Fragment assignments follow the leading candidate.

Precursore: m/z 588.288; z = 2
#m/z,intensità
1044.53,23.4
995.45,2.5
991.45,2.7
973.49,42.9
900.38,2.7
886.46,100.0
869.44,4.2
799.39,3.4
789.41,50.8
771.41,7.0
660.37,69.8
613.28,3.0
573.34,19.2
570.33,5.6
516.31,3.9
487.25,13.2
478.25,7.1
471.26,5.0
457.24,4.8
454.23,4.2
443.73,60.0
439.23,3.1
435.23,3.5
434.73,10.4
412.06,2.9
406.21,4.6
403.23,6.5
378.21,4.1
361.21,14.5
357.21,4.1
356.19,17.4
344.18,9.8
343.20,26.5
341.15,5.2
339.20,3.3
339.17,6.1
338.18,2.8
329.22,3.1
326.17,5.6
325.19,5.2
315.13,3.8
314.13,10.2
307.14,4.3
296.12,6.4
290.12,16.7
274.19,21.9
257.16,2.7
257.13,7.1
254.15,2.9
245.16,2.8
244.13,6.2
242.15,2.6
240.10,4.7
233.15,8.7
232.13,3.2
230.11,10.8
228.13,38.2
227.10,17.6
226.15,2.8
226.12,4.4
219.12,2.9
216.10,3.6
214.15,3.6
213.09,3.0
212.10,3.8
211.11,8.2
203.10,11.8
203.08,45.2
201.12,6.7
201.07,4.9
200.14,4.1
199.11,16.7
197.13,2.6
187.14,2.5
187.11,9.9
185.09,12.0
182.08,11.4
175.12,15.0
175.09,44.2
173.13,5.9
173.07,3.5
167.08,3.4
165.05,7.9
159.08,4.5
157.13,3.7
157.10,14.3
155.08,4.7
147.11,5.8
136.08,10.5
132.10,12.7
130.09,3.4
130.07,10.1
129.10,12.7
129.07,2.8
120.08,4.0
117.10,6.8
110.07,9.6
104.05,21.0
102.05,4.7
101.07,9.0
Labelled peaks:
mz,ion
175.12,y1 +R
274.19,y2 +V
403.23,y3 +E
516.31,y4 +L
573.34,y5 +G
660.37,y6 +S
789.41,y7 +E
886.46,y8 +P
443.73,y8²⁺
973.49,y9 +S
487.25,y9²⁺
1044.53,y10 +A
203.08,b2 +MA
290.12,b3 +S
257.16,y2-NH3
771.41,y7-H2O
869.44,y8-NH3
434.73,y8-H2O²⁺
435.23,y8-NH3²⁺
478.25,y9-H2O²⁺
175.09,a2
157.10,internal SP-CO
159.08,internal AS
167.08,internal SP-H2O
185.09,internal SP
199.11,internal PE-CO
227.10,internal PE
296.12,internal SPE-H2O
314.13,internal SPE
613.28,internal PESGLE
102.05,imm(E)
104.05,imm(M)
Top hit: MASPESGLEVR [99%]
Modifications: none | Monoisotopic mass: 1174.5652 Da | Intensity explained: 61% | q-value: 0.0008 | Source protein: Segment polarity protein dishevelled homolog DVL-3 (DVL3, Q92997) | Species: Homo sapiens | Peptide ends: one end was not made by the enzyme | Stretches of unproven order: none

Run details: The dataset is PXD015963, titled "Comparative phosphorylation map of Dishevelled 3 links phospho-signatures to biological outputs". This sample is of Homo sapiens origin. Sample details: strain: HEK293T; material: cells, anti-FLAG immunoprecipitate (DVL3 gel band); genotype: FLAG-DVL3 overexpression; treatment: NEK2 co-expression; extract: unenriched digest. Proteolysis was carried out with trypsin. Tandem mass spectra were obtained on LTQ Orbitrap Elite by means of HCD fragmentation.